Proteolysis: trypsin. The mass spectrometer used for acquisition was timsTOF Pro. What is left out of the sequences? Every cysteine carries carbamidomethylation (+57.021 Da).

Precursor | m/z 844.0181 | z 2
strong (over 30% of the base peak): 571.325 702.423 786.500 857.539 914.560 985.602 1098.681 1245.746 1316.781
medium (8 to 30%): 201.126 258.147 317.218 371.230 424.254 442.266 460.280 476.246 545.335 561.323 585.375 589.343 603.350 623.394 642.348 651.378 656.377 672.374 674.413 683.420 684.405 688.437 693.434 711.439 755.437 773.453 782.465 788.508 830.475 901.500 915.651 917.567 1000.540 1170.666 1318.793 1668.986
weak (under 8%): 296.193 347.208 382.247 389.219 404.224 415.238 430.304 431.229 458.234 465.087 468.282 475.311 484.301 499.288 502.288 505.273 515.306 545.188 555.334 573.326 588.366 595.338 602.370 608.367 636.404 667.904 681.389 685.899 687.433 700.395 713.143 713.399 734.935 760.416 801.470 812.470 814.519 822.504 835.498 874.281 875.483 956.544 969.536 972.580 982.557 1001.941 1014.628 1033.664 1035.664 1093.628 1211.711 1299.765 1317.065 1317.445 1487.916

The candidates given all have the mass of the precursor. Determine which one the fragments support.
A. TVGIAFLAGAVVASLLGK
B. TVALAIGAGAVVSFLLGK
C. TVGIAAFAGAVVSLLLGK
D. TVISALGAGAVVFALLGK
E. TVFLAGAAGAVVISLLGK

A - TVGIAFLAGAVVASLLGK.

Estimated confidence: confident
Fragment assignments: 201.126: b2; 258.147: b3; 317.218: y3; 371.230: b4; 389.219: internal GIAF; 424.254: b5-18; 430.304: y4; 442.266: b5; 484.301: y11-18(2+); 571.325: b6-18; 588.366: y6; 589.343: b6; 623.394: y13(2+); 684.405: b7-18; 687.433: y7; 702.423: b7; 734.935: y16-18(2+); 755.437: b8-18; 773.453: b8; 786.500: y8; 812.470: b9-18; 830.475: b9; 835.498: parent-17(2+); 857.539: y9; 901.500: b10; 914.560: y10; 982.557: b11-18; 985.602: y11; 1098.681: y12; 1170.666: b13; 1245.746: y13; 1299.765: y14-17; 1316.781: y14